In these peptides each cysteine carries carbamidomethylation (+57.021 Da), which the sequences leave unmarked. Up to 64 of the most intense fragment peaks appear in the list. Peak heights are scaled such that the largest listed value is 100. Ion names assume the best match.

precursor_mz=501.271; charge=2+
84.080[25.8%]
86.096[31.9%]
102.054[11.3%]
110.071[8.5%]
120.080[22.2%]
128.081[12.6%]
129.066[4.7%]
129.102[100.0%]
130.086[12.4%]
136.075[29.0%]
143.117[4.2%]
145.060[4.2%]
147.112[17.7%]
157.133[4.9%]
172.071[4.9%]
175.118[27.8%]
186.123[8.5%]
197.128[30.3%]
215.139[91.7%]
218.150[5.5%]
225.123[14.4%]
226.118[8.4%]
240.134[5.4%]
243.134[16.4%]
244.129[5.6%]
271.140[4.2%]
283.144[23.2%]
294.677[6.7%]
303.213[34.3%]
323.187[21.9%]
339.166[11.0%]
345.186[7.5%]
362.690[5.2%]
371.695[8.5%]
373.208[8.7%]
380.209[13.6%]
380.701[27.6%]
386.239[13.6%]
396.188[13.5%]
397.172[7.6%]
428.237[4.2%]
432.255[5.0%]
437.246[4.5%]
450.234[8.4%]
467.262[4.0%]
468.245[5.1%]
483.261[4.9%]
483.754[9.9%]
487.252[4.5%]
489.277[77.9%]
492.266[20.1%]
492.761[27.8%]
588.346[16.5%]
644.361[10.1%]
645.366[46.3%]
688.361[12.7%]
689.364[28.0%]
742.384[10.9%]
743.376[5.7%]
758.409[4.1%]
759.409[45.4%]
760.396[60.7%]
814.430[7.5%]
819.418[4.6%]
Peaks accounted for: 175.118 y1+; 303.213 y2+; 432.255 y3+; 489.277 y4+; 588.346 y5+; 294.677 y5++; 645.366 y6+; 323.187 y6++; 759.409 y7+; 380.209 y7++; 243.134 b2+; 742.384 y7-NH3+; 371.695 y7-NH3++; 428.237 y8-NH3++; 225.123 b2-H2O+; 339.166 b3-H2O+; 396.188 b4-H2O+; 397.172 b4-NH3+; 102.054 a1+; 215.139 a2+; 492.266 precursor-H2O++; 492.761 precursor-NH3++; 172.071 int(NG); 271.140 int(NGV); 84.080 K-NH3 immonium; 86.096 L/I immonium
Call: ELNGVGEKR (99%)
Molecular formula: C41H72N14O15
Calculated mass: 1000.5302 Da
Intensity explained: 52%
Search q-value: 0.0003
Organism: Prevotella intermedia
Order not fixed by the main ion series: E1-L2

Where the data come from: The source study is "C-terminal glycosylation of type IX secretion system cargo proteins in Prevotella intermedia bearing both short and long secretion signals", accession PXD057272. The sample was prepared from Prevotella intermedia ATCC 25611 = DSM 20706. Sample conditions: strain: ATCC 25611; medium: brain-heart infusion and tryptic soy broth with hemin, vitamin K and cysteine; time: 24 h growth. Digest: trypsin. Acquired on Orbitrap Fusion Lumos.